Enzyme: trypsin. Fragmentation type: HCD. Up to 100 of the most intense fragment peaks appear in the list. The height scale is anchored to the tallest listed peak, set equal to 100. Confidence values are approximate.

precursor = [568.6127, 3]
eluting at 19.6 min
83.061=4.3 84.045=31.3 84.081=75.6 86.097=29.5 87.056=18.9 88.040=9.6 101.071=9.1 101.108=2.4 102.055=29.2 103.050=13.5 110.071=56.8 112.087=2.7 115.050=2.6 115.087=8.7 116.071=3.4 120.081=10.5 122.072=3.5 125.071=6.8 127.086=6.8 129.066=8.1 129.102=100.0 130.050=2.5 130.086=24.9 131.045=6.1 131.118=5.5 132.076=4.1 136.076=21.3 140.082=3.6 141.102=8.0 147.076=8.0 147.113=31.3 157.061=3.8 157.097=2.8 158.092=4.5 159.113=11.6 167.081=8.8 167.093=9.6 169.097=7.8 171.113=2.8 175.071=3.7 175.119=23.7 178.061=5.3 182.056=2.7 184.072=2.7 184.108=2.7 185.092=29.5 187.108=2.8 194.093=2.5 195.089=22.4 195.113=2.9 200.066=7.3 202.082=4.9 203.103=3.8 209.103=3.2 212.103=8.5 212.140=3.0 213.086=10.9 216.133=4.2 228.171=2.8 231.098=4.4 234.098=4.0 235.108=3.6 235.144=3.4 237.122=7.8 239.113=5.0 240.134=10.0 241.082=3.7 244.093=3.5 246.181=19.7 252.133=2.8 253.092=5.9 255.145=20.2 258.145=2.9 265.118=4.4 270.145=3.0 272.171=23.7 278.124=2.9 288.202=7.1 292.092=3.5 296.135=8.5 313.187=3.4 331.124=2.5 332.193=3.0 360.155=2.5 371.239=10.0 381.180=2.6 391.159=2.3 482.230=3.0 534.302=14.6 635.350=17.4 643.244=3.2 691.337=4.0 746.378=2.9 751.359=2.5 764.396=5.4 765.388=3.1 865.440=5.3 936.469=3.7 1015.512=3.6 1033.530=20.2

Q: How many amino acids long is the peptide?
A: Its length is 15 residues.

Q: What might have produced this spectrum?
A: DPNSEKPATETYVPR
Conf.: 99%
Lower-ranked matches: none

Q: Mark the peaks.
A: 84.045 [E-H2O immonium] | 84.081 [K-NH3 immonium] | 87.056 [N immonium] | 88.040 [a(1)] | 101.108 [K immonium] | 102.055 [E immonium] | 112.087 [R-NH3 immonium] | 136.076 [Y immonium] | 158.092 [y(1)-NH3] | 175.119 [y(1)] | 185.092 [a(2)] | 213.086 [b(2)] | 252.133 [internal PAT-H2O] | 255.145 [y(2)-NH3] | 270.145 [internal PAT] | 272.171 [y(2)] | 331.124 [internal NSE] | 371.239 [y(3)] | 534.302 [y(4)] | 635.350 [y(5)] | 746.378 [y(13)++] | 764.396 [y(6)] | 865.440 [y(7)] | 936.469 [y(8)] | 1015.512 [y(9)-H2O] | 1033.530 [y(9)]

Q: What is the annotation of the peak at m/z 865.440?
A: m/z 865.440, ion y(7), the last 7 residues (TETYVPR), charge 1+.

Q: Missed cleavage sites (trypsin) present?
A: Count: 0.

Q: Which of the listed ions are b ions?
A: b2.